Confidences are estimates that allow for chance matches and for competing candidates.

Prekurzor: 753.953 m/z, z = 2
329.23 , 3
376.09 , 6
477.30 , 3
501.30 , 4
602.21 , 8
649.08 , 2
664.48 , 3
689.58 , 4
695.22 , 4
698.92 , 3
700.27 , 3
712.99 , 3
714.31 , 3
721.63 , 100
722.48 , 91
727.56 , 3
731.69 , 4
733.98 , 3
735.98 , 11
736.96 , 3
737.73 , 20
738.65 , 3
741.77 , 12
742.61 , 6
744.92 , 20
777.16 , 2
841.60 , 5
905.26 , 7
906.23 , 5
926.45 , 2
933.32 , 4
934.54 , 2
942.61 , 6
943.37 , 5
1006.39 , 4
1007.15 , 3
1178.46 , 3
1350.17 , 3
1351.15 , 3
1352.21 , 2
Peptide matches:
* (+229.16)-VTATPLM(+15.99)TAK(+229.16): very likely
Modifications: a TMT 6/10/11-plex tag on the N-terminus, oxidation on M7 and a TMT 6/10/11-plex tag on K10; Chemical formula: C61[13C]8H121N13[15N]2O19S; Matched intensity: 16%; Observed mass: 1505.891 Da; Stretches of unproven order: T2-A3, P5-L6, M7-A9
Peak labels:
y(1) 376.09
b(3) 501.30
b(4) 602.21
y(4) 695.22
precursor-H2O²⁺ 744.92
y(6) 905.26
y(6) isotope 906.23
y(7) 1006.39
y(9) 1178.46

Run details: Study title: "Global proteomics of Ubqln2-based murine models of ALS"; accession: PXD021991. Species listed for the study: Homo sapiens and Mus musculus. Peptides were generated by digestion with trypsin. For these spectra the fragmentation method was CID. Fragment tolerance: 0.5 m/z.